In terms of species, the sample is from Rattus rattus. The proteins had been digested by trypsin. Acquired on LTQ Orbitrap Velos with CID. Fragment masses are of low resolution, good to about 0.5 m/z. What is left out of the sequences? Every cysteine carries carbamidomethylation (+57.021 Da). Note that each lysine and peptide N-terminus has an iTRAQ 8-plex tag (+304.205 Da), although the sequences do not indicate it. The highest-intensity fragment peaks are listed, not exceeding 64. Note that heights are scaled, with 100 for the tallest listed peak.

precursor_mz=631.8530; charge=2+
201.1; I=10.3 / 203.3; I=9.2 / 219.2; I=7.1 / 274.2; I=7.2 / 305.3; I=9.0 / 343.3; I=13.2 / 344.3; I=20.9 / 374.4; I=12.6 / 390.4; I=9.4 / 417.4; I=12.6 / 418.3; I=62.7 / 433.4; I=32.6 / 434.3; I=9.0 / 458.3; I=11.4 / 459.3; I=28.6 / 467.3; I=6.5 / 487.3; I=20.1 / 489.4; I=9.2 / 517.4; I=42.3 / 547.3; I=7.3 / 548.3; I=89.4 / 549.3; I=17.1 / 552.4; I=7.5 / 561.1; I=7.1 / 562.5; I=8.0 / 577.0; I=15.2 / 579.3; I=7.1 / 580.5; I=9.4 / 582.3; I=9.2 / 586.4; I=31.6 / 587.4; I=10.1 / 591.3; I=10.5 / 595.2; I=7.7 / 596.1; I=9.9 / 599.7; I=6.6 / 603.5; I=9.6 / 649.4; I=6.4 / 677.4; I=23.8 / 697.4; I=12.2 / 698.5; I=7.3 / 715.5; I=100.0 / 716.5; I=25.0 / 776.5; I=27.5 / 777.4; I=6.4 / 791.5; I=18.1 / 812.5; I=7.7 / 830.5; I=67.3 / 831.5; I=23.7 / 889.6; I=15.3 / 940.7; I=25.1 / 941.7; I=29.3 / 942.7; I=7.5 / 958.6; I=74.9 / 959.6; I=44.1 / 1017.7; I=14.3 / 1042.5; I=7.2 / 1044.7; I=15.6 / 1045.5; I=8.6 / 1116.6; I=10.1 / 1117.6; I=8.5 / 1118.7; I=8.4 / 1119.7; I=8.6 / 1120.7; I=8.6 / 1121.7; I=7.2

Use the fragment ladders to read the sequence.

Neutral precursor mass: 1261.691 Da, from m/z 631.8530 at charge 2+.

Reading the y ions from the C-terminus, with water plus a proton (19.018) as the start:
y 374.4: +355.4 = unidentified residues
y 487.3: +112.9 = L/I
y 586.4: +99.1 = V
y 715.5: +129.1 = E
y 830.5: +115.0 = D
MH+ minus the last y ion: 432.2 = Q with the terminal +304.21

b-ion series, N-terminus onward, starting at 1.007 (a proton):
b1 433.4: +432.4 = Q with the terminal +304.21
b2 548.3: +114.9 = D
b3 677.4: +129.1 = E
b4 776.5: +99.1 = V
b5 889.6: +113.1 = L/I
b6 1017.7: +128.1 = Q
(MH+ - H2O) less the final b ion: 227.0 = tentatively A + R, or L/I + N, or Q + V, order unknown

That gives QDEVLQ<227.0>; these steps do not settle the rest. Read L as L or I.

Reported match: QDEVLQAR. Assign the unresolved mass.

The gap of 227.0 is AR, calculated 227.138.
Calculated mass 1261.693 Da; observed 1261.691 Da.

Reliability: firm, 99%
Matched peaks: 374.4 = y3, 487.3 = y4, 586.4 = y5, 715.5 = y6, 830.5 = y7, 433.4 = b1, 548.3 = b2, 677.4 = b3, 776.5 = b4, 889.6 = b5, 1017.7 = b6, 697.4 = y6-18, 812.5 = y7-18, 649.4 = a3, 434.3 = b1 iso1, 549.3 = b2 iso1, 587.4 = y5 iso1, 716.5 = y6 iso1, 777.4 = b4 iso1, 831.5 = y7 iso1